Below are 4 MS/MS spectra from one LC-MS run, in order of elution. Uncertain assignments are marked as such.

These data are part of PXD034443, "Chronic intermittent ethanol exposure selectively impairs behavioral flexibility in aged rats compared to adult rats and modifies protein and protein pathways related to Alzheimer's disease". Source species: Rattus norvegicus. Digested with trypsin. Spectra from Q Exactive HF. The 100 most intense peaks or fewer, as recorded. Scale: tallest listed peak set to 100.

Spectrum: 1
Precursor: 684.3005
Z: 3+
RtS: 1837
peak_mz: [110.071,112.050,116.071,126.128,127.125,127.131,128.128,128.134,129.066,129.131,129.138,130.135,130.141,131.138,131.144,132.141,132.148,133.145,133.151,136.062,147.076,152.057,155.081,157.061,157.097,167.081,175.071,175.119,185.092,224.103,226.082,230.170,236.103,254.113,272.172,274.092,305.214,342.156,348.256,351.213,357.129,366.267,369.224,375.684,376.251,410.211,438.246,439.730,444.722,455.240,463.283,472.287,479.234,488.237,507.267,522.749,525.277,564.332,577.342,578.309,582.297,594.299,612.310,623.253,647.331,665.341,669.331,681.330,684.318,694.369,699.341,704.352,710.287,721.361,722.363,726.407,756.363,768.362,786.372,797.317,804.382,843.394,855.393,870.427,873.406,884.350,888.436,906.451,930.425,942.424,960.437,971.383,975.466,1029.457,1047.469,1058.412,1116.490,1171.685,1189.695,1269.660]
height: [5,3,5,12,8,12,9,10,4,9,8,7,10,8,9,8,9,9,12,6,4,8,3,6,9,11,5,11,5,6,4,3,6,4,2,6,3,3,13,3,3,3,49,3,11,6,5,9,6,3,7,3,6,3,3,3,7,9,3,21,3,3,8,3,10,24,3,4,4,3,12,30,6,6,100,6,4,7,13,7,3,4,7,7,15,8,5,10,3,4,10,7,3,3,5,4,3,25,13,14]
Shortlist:
- [TMTpro]-ASDSGPSSSSSSSSS[Phospho]PPR (98%)
PTMs: a TMTpro tag on the N-terminus and phosphorylation on S15 | Precursor mass error: -0.8 ppm | Matched intensity: 71% | Species: Rattus norvegicus
Peak labels: y1 (175.119), y2 (272.172), y3 (369.224), y5 (623.253), y6 (710.287), y7 (797.317), y8 (884.350), y9 (971.383), y10 (1058.412), b1 (376.251), b2 (463.283), b3 (578.309), b4 (665.341), b5 (722.363), b7 (906.451), y3-H2O (351.213), y4-H3PO4 (438.246), y5-H3PO4 (525.277), y6-H3PO4 (612.310), y7-H3PO4 (699.341), y8-H3PO4 (786.372), y9-H3PO4 (873.406), y10-H3PO4 (960.437), y11-H3PO4 (1047.469), b4-H2O (647.331), b5-H2O (704.352), b7-H2O (888.436), b8-H2O (975.466), a1 (348.256), a5 (694.369), SS-CO internal (147.076), GP internal (155.081), SS-H2O internal (157.061), PS-CO internal (157.097), PS-H2O internal (167.081), SS internal (175.071), PS internal (185.092), whole tag (305.214), reporter ion (126.128), reporter ion (127.125), reporter ion (127.131), reporter ion (128.128), reporter ion (128.134), reporter ion (129.131), reporter ion (129.138), reporter ion (130.135), reporter ion (130.141), reporter ion (131.138), reporter ion (131.144), reporter ion (132.141), reporter ion (132.148), reporter ion (133.145), reporter ion (133.151)

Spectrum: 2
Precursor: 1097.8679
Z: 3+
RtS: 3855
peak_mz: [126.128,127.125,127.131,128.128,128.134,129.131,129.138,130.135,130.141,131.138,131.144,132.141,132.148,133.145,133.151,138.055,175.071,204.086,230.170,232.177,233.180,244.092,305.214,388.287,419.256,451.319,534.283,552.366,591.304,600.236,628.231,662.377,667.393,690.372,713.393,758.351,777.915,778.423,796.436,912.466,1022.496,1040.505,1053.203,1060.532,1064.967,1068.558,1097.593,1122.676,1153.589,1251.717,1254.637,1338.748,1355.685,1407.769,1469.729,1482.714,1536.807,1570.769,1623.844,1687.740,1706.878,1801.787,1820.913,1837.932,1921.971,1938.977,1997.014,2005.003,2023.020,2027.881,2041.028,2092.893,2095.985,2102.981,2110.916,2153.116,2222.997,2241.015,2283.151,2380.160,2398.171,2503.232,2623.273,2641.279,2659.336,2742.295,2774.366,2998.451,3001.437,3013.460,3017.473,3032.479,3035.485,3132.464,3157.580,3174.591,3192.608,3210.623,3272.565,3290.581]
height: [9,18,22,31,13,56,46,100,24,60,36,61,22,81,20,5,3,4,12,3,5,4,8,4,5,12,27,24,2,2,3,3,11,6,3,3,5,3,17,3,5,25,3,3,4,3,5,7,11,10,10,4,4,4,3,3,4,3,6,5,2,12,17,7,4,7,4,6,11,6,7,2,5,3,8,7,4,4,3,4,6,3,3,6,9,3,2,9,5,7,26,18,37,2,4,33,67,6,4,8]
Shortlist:
- [TMTpro]-NDGVK[TMTpro]ESSES[Phospho]TNTTIEDEDTK[TMTpro] (90%)
PTMs: a TMTpro tag on the N-terminus, a TMTpro tag on K5, phosphorylation on S10 and a TMTpro tag on K21 | Precursor mass error: -1.3 ppm | Matched intensity: 65% | Species: Rattus norvegicus
Peak labels: y1 (451.319), y2 (552.366), y3 (667.393), y4 (796.436), y6 (1040.505), y7 (1153.589), y8 (1254.637), y9 (1355.685), y10 (1469.729), y11 (1570.769), b1 (419.256), b2 (534.283), b3 (591.304), b4 (690.372), b5 (1122.676), b6 (1251.717), b7 (1338.748), b8^2 (713.393), b9^2 (777.915), y4-H2O (778.423), y6-H2O (1022.496), b8-H2O (1407.769), b9-H2O (1536.807), b10-H3PO4 (1623.844), b14-H3PO4 (2041.028), b16-H3PO4 (2283.151), b17-H3PO4 (2398.171), a4 (662.377), whole tag (305.214), reporter ion (126.128), reporter ion (127.125), reporter ion (127.131), reporter ion (128.128), reporter ion (128.134), reporter ion (129.131), reporter ion (129.138), reporter ion (130.135), reporter ion (130.141), reporter ion (131.138), reporter ion (131.144), reporter ion (132.141), reporter ion (132.148), reporter ion (133.145), reporter ion (133.151)

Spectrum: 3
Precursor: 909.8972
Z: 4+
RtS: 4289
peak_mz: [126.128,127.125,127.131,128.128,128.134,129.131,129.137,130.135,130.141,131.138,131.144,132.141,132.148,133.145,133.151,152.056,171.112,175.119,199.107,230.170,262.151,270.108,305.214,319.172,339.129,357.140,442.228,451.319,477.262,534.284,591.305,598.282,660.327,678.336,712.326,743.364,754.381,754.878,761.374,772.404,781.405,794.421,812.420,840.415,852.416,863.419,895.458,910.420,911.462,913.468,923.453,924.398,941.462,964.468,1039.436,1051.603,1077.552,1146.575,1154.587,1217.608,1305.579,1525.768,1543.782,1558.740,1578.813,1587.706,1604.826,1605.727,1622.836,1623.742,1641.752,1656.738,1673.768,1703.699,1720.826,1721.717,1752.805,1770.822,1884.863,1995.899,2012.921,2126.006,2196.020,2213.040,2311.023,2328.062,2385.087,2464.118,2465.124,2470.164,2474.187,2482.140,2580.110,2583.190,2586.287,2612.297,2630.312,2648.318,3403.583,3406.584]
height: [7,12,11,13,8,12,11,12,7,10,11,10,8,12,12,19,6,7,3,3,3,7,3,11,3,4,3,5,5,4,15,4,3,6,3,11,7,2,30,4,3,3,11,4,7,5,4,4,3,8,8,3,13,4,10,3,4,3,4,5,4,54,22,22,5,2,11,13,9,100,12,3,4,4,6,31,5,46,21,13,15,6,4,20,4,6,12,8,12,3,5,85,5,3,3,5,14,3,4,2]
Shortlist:
- [TMTpro]-GDGGST[Phospho]PTPGDSLQNPDTSSEALSEPES[Phospho]QRR (40%)
- [TMTpro]-GDGGST[Phospho]PTPGDSLQNPDTSSEALS[Phospho]EPESQRR (40%)
- [TMTpro]-GDGGST[Phospho]PTPGDSLQNPDTS[Phospho]SEALSEPESQRR (5%)
- [TMTpro]-GDGGST[Phospho]PTPGDSLQNPDTSS[Phospho]EALSEPESQRR (5%)
Species: Rattus norvegicus
Peak labels, taking the likeliest candidate: y1 (175.119), y20 (2311.023), y23 (2580.110), b2 (477.262), b3 (534.284), b4 (591.305), b5 (678.336), y10-H3PO4 (1154.587), y14-H3PO4 (1558.740), y15-H3PO4 (1673.768), y16-H3PO4 (1770.822), y17-H3PO4 (1884.863), y18-H3PO4 (2012.921), y19-H3PO4 (2126.006), y20-H3PO4 (2213.040), y21-H3PO4 (2328.062), y22-H3PO4 (2385.087), y23-H3PO4 (2482.140), y24-H3PO4 (2583.190), b5-H2O (660.327), b6-H3PO4 (761.374), b8-H2O (1039.436), PGD internal (270.108), PGDS internal (357.140), PGDSLQ internal (598.282), whole tag (305.214), reporter ion (126.128), reporter ion (127.125), reporter ion (127.131), reporter ion (128.128), reporter ion (128.134), reporter ion (129.131), reporter ion (129.137), reporter ion (130.135), reporter ion (130.141), reporter ion (131.138), reporter ion (131.144), reporter ion (132.141), reporter ion (132.148), reporter ion (133.145), reporter ion (133.151)

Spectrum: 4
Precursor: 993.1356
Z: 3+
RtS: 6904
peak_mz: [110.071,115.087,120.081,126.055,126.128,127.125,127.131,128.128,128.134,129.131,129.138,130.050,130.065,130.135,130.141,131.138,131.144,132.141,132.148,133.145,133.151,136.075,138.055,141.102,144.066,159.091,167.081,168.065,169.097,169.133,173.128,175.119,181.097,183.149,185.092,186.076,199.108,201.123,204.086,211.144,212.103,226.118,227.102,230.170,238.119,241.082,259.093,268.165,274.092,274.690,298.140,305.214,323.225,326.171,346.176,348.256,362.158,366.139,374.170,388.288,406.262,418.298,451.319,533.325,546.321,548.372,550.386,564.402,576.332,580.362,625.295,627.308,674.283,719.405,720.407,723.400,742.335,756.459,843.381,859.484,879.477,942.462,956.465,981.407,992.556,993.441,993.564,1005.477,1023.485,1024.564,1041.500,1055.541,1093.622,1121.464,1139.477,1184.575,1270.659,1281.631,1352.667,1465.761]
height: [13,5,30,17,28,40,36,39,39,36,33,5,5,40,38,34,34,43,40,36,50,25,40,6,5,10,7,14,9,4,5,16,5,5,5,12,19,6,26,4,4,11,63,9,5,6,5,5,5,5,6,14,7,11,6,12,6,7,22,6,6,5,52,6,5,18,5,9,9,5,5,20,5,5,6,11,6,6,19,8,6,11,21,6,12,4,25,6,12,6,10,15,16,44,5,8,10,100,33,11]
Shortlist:
- [TMTpro]-TS[Phospho]TFC[Carbamidomethyl]GTPEFLAPEVLTDTSYTR (55%)
- [TMTpro]-TST[Phospho]FC[Carbamidomethyl]GTPEFLAPEVLTDTSYTR (40%)
Species: Rattus norvegicus
Peak labels, taking the likeliest candidate: y1 (175.119), y5 (627.308), y6 (742.335), y7 (843.381), y8 (956.465), y9 (1055.541), y10 (1184.575), y11 (1281.631), y12 (1352.667), y13 (1465.761), b1 (406.262), b5 (981.407), b7 (1139.477), b3-H3PO4 (576.332), b4-H3PO4 (723.400), b7-H3PO4 (1041.500), b7-H2O (1121.464), APE internal (298.140), PEV internal (326.171), PEF internal (374.170), Imm-F (120.081), Imm-Y (136.075), whole tag (305.214), reporter ion (126.128), reporter ion (127.125), reporter ion (127.131), reporter ion (128.128), reporter ion (128.134), reporter ion (129.131), reporter ion (129.138), reporter ion (130.135), reporter ion (130.141), reporter ion (131.138), reporter ion (131.144), reporter ion (132.141), reporter ion (132.148), reporter ion (133.145), reporter ion (133.151)